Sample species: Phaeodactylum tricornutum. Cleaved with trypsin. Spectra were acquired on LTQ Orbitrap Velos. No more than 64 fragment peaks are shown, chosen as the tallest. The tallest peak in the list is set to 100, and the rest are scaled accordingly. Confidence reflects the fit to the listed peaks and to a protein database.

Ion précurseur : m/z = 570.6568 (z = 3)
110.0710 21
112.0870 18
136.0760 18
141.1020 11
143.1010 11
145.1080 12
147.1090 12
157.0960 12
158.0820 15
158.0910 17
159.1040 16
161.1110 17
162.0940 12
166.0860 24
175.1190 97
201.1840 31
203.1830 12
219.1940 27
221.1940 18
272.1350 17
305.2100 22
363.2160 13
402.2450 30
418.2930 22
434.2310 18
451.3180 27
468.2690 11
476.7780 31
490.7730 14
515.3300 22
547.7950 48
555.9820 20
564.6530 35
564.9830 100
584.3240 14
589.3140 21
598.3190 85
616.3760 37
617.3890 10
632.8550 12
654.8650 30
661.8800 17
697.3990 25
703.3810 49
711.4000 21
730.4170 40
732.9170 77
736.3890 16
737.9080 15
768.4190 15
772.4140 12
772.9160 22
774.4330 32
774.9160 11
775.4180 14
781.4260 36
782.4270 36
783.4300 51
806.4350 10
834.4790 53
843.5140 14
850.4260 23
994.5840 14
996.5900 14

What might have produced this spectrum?
  [iTRAQ8plex]-YRENLNTILNR (prob. 0.99)

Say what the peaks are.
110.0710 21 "unassigned"
112.0870 18 "R-17 immonium"
136.0760 18 "Y immonium"
141.1020 11 "unassigned"
143.1010 11 "unassigned"
145.1080 12 "unassigned"
147.1090 12 "unassigned"
157.0960 12 "unassigned"
158.0820 15 "unassigned"
158.0910 17 "y1-17"
159.1040 16 "unassigned"
161.1110 17 "unassigned"
162.0940 12 "unassigned"
166.0860 24 "unassigned"
175.1190 97 "y1"
201.1840 31 "unassigned"
203.1830 12 "unassigned"
219.1940 27 "unassigned"
221.1940 18 "unassigned"
272.1350 17 "y2-17"
305.2100 22 "tag ion"
363.2160 13 "unassigned"
402.2450 30 "y3"
418.2930 22 "unassigned"
434.2310 18 "b4(2+)"
451.3180 27 "unassigned"
468.2690 11 "b1"
476.7780 31 "unassigned"
490.7730 14 "b5(2+)"
515.3300 22 "y4"
547.7950 48 "b6(2+)"
555.9820 20 "unassigned"
564.6530 35 "prec-18(3+)"
564.9830 100 "prec-17(3+)"
584.3240 14 "unassigned"
589.3140 21 "b7-18(2+)"
598.3190 85 "b7(2+)"
616.3760 37 "y5"
617.3890 10 "unassigned"
632.8550 12 "unassigned"
654.8650 30 "b8(2+)"
661.8800 17 "unassigned"
697.3990 25 "unassigned"
703.3810 49 "unassigned"
711.4000 21 "b9(2+)"
730.4170 40 "y6"
732.9170 77 "unassigned"
736.3890 16 "b3-17"
737.9080 15 "unassigned"
768.4190 15 "b10(2+)"
772.4140 12 "unassigned"
772.9160 22 "unassigned"
774.4330 32 "unassigned"
774.9160 11 "unassigned"
775.4180 14 "unassigned"
781.4260 36 "unassigned"
782.4270 36 "unassigned"
783.4300 51 "unassigned"
806.4350 10 "unassigned"
834.4790 53 "unassigned"
843.5140 14 "y7"
850.4260 23 "b4-17"
994.5840 14 "unassigned"
996.5900 14 "unassigned"

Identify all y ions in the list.
y1, y3, y4, y5, y6 and y7.

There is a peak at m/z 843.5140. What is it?
m/z 843.5140 is labelled y7, which refers to the last 7 residues (LNTILNR), charge 1+.

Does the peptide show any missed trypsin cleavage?
1 found, after R2.

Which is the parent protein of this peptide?
SGNH hydrolase-type esterase domain-containing protein (PTTT1_LOCUS15556, A0A8J9SJ49), residues 91 to 101.